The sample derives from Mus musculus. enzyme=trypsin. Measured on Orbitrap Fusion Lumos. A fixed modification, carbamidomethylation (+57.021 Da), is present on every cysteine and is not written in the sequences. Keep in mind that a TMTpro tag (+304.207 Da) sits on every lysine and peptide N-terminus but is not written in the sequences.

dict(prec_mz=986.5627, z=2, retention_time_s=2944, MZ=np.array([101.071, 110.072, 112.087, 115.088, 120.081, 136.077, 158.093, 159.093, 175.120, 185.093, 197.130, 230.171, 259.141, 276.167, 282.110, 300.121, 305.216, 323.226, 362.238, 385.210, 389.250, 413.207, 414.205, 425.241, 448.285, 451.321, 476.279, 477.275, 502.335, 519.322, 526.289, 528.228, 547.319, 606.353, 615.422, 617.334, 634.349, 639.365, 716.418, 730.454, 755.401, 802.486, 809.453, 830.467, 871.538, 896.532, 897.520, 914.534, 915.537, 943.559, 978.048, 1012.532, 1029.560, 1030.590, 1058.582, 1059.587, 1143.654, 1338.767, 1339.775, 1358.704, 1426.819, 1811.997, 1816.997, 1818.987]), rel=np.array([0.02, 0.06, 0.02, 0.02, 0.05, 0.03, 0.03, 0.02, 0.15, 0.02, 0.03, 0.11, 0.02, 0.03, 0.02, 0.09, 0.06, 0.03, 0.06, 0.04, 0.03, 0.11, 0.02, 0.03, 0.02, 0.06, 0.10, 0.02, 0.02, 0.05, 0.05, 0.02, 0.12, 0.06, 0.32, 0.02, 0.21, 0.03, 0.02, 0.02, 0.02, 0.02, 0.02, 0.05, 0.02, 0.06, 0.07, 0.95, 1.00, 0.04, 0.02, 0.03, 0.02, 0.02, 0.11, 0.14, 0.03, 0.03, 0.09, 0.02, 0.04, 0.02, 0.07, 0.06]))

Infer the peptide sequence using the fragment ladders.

Converting the precursor at m/z 986.5627 (2+) to neutral mass gives 1971.111 Da.

y ions, from the C-terminus, starting at water plus a proton (19.018):
y1 175.120: +156.102 = R
y2 276.167: +101.047 = T
y3 389.250: +113.083 = L/I
y4 502.335: +113.085 = L/I
y5 615.422: +113.087 = L/I
y6 730.454: +115.032 = D
y8 914.534: +184.080 = a mass that would fit P + S
y9 1029.560: +115.026 = D
y(n) 1338.767: +309.207 = a gap of unknown composition
The gap from the last y ion to the whole peptide (MH+) is 633.35, which corresponds to a gap of unknown composition

b series from the N-terminal end, starting value H+ (1.007):
b1 362.238: +361.231 = G with the terminal +304.21
b2 476.279: +114.041 = N
b3 547.319: +71.040 = A
b4 634.349: +87.030 = S
b6 830.467: +196.118 = a mass that would fit P + V
b7 943.559: +113.092 = L/I
b8 1058.582: +115.023 = D

Partial sequence: GNAS[gap 196.118]LD[gap 184.080]DLLLTR. L is written for L/I.

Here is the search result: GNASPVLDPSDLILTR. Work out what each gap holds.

- PV: calculated 196.121, observed 196.118
- PS: calculated 184.085, observed 184.080
Peptide mass: 1971.096 Da (calculated).

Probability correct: 0.99
Assigned peaks: [(175.120, "y1+"), (276.167, "y2+"), (389.250, "y3+"), (502.335, "y4+"), (615.422, "y5+"), (730.454, "y6+"), (914.534, "y8+"), (1029.560, "y9+"), (1338.767, "y12+"), (362.238, "b1+"), (476.279, "b2+"), (547.319, "b3+"), (634.349, "b4+"), (830.467, "b6+"), (943.559, "b7+"), (1058.582, "b8+"), (158.093, "y1-NH3+"), (259.141, "y2-NH3+"), (896.532, "y8-H2O+"), (1012.532, "y9-NH3+"), (448.285, "a2+"), (519.322, "a3+"), (606.353, "a4+"), (1030.590, "a8+"), (978.048, "prec-NH3++"), (185.093, "int SP"), (197.130, "int PV"), (282.110, "int DPS-H2O"), (300.121, "int DPS"), (413.207, "int LDPS"), (425.241, "int PVLD"), (526.289, "int PSDLI"), (112.087, "immonium R-NH3"), (305.216, "intact tag"), (915.537, "y8+ isotope"), (1059.587, "b8+ isotope")]